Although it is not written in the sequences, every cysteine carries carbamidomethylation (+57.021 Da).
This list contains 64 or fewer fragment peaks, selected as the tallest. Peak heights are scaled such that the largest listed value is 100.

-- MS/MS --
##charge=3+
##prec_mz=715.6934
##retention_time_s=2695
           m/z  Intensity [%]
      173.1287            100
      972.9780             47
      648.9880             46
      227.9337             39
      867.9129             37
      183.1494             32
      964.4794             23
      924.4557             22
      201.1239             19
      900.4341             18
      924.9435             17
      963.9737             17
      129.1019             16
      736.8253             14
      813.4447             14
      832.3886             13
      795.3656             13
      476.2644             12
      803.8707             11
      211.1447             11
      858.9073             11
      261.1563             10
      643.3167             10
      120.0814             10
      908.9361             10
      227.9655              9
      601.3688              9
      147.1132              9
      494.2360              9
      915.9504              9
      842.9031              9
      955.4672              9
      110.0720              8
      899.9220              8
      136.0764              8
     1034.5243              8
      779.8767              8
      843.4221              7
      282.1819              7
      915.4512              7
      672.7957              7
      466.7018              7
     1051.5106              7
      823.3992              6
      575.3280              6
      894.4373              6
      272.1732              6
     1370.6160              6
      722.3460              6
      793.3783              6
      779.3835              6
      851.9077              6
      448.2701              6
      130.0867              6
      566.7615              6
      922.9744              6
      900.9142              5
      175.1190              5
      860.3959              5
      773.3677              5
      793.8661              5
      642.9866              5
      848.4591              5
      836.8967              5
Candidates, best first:
#1 TVPLAGHVGFDSLPDQLVNK, carrying a calcium ion in place of two protons (+37.947 Da) at an undetermined site (0.90)
Fragment assignments: [(110.0720, "imm H"), (120.0814, "imm F"), (129.1019, "y1-H2O+"), (130.0867, "y1-NH3+"), (147.1132, "y1+"), (173.1287, "a2+"), (183.1494, "PL-CO internal"), (201.1239, "b2+"), (211.1447, "PL internal"), (261.1563, "y2+"), (282.1819, "PLA internal"), (476.2644, "PLAGH internal"), (575.3280, "PLAGHV internal"), (601.3688, "y5+"), (648.9880, "y18+++"), (795.3656, "y14-NH3++"), (832.3886, "y15++"), (858.9073, "y16-H2O++"), (867.9129, "y16++"), (915.4512, "y17-H2O++"), (915.9504, "y17-H2O++ iso1"), (924.4557, "y17++"), (963.9737, "y18-H2O++"), (964.4794, "y8+"), (972.9780, "y18++"), (1051.5106, "y9+")]

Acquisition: Species in the dataset: Mus musculus and Heterocephalus glaber. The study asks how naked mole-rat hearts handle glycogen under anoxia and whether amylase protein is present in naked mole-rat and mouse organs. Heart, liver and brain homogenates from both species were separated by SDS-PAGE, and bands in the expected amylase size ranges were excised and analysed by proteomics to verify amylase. The sample: extract: in-gel tryptic digest. Peptides were generated by digestion with trypsin. Tandem mass spectra were obtained on Orbitrap Exploris 480 by means of HCD fragmentation.